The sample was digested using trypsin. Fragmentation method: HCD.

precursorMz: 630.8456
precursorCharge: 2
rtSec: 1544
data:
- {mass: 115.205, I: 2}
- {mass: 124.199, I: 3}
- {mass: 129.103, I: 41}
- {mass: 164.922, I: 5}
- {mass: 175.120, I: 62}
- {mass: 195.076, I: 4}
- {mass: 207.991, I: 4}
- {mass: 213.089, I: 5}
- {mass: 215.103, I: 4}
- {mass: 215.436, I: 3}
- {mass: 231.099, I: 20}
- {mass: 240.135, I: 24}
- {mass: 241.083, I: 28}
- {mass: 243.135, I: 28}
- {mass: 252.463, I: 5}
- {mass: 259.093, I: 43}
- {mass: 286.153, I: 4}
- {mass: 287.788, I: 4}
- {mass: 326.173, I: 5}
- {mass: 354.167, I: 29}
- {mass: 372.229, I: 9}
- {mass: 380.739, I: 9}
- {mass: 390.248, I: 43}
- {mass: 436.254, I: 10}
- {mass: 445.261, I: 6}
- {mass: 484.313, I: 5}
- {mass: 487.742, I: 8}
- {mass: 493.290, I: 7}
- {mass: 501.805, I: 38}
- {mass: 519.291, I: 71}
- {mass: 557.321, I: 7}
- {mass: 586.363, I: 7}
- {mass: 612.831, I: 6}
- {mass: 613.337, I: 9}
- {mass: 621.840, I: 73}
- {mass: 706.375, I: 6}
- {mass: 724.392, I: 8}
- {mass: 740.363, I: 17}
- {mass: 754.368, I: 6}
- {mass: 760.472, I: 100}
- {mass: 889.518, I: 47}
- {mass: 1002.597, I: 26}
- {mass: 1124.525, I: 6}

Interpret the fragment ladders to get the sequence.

Precursor m/z 630.8456, charge 2+, neutral mass 1259.677 Da.

y ladder, read from the C-terminal end, beginning with water plus a proton (19.018):
y1 175.120: +156.102 = R
y3 390.248: +215.128 = possibly K + S (order not shown)
y4 519.291: +129.043 = E
y6 760.472: +241.181 = possibly K + L/I (order not shown)
y7 889.518: +129.046 = E
y8 1002.597: +113.079 = L/I
MH+ - last y ion: 258.09 = a mass that would fit E + E

These singly charged ions give only part of the sequence: [258.09]LE[241.181]E[215.128]R. L = Leu or Ile.

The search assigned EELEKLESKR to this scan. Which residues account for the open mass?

Gap 258.09 -> EE (258.085)
Gap 241.181 -> KL (241.179)
Gap 215.128 -> SK (215.127)
Peptide mass: 1259.672 Da (calculated).

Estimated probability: 99%
Explained peaks:
175.12  y1
231.10  a2
241.08  b2-18
243.14  int EL
259.09  b2
354.17  b3-18
372.23  y6-17^2
380.74  y6^2
390.25  y3
436.25  y7-18^2
445.26  y7^2
484.31  int LEKL
493.29  y8-17^2
501.81  y8^2
519.29  y4
557.32  y9-18^2
621.84  prec-18^2
724.39  b6-18
760.47  y6
889.52  y7
1002.60  y8